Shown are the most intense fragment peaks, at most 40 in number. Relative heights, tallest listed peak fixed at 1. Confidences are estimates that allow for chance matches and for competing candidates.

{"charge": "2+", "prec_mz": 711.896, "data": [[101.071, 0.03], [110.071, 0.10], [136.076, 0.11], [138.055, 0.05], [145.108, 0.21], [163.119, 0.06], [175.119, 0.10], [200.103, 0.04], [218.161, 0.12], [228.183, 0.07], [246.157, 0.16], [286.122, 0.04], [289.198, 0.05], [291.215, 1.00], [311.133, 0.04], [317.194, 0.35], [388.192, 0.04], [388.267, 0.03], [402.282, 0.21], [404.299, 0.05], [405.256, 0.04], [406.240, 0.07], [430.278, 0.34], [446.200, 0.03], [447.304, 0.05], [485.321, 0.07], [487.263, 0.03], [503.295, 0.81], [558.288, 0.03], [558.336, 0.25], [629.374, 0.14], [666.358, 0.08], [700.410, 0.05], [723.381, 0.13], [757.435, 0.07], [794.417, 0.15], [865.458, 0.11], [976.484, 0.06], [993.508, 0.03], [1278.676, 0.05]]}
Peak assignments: {"imm Q": 101.071, "imm Y": 136.076, "tag ion": 145.108, "internal QA": 200.103, "a1": 218.161, "b1": 246.157, "a2": 289.198, "y1": 291.215, "b2": 317.194, "a3": 402.282, "y2": 406.240, "b3": 430.278, "y3": 503.295, "b4": 558.336, "b5": 629.374, "y4": 666.358, "b6": 700.410, "y5": 723.381, "b7": 757.435, "y6": 794.417, "y7": 865.458, "y8-17": 976.484, "y8": 993.508}
Best match: [iTRAQ4plex]-TAIQAAGYPDK[iTRAQ4plex], firm
Modifications: an iTRAQ 4-plex tag on the N-terminus and an iTRAQ 4-plex tag on K11 | Formula: C58[13C]6H103N15[15N]2O19 | Cleavages seen: 10 of 10 | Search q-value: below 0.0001 | Protein match: Beta-enolase (Eno3, P21550) | Position in protein: 229-239 | Protein's organism: Mus musculus | Residues whose order the peaks leave open: none

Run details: The sample was prepared from Mus musculus. The sample: material: sperm; itraq mix: Cmtm4 knockout and wild type. The digest was prepared with trypsin. Source instrument: Q Exactive.